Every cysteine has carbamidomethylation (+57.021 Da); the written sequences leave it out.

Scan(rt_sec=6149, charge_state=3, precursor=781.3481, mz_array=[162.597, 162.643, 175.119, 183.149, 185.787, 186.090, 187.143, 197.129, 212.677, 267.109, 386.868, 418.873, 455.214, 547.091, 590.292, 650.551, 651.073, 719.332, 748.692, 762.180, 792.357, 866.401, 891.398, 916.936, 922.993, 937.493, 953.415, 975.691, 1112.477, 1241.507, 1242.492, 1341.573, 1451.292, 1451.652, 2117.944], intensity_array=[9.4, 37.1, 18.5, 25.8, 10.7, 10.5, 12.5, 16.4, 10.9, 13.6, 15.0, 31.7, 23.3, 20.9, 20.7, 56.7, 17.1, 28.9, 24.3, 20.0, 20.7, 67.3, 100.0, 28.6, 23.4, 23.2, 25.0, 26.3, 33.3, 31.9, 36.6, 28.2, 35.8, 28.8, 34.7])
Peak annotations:
y1+ +R	175.12
y5+	590.29
y6+ +E	719.33
y7+ +F	866.40
y9+ +DM	1112.48
y10+ +E	1241.51
y12+ +PI	1451.65
b2+ +EH	267.11
b8+	891.40
int. PIED	455.21
Best candidate: EHPDVQGQPIEDMFESVNDR
Chance of being right: 90%
Runners-up: none close
Modifications: none
Chemical formula: C98H148N28O37S
Mass error: -2.4 ppm
Share of listed intensity explained: 38%
Backbone bonds with an ion: 8 of 19
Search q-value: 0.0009
Precursor neutral mass: 2341.022 Da
Residues the ladder does not order: E1-H2, P3-Q8, P9-I10, D12-M13, S16-D19

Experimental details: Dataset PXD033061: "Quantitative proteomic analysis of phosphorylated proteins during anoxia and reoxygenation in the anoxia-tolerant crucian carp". The sample comes from Carassius carassius. Sample details: material: brain; extract: phosphopeptides (TiO2 enrichment). Cleaved with trypsin. These spectra were measured on Q Exactive.